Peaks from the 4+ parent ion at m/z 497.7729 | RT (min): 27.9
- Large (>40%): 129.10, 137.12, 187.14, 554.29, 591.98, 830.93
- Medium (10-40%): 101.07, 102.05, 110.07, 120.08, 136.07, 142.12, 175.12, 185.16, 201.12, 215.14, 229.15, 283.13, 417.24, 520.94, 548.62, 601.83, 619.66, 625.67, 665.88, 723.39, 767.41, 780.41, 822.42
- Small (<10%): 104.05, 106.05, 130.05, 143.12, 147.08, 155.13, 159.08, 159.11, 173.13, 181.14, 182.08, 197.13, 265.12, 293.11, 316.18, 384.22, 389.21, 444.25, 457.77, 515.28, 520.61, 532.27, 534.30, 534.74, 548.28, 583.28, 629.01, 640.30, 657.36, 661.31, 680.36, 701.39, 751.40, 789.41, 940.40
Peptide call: ITITNDKGRLSKEDIER, 99%
Mods: none; Formula: C83H146N26O30; Error: -3.7 ppm; Matched intensity: 56%; Cleavages seen: 12 of 16; Species: Homo sapiens; Measured neutral mass: 1987.062 Da; Residues whose order the peaks leave open: G8-S11, I15-E16
Peak assignments:
- imm(E), 102.05
- int(LS-CO), 173.13
- y1, 175.12
- a2, 187.14
- b2-H2O, 197.13
- int(LS), 201.12
- b2, 215.14
- int(TIT), 316.18
- y3, 417.24
- y11 3+, 444.25
- y13 3+, 520.61
- y4, 532.27
- y14 3+, 554.29
- y15 3+, 591.98
- y10 2+, 601.83
- y16 3+, 625.67
- y11-NH3 2+, 657.36
- y5, 661.31
- y11 2+, 665.88
- y12 2+, 723.39
- y13 2+, 780.41
- y6, 789.41
- y14-NH3 2+, 822.42
- y14 2+, 830.93

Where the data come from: Sampled organism(s): Homo sapiens. Sample details: material: cell lysate; method: SILAC, Q Exactive; silac pair: MCF-10A vs MCF-7. Digestion enzyme: trypsin. Dissociation method: HCD.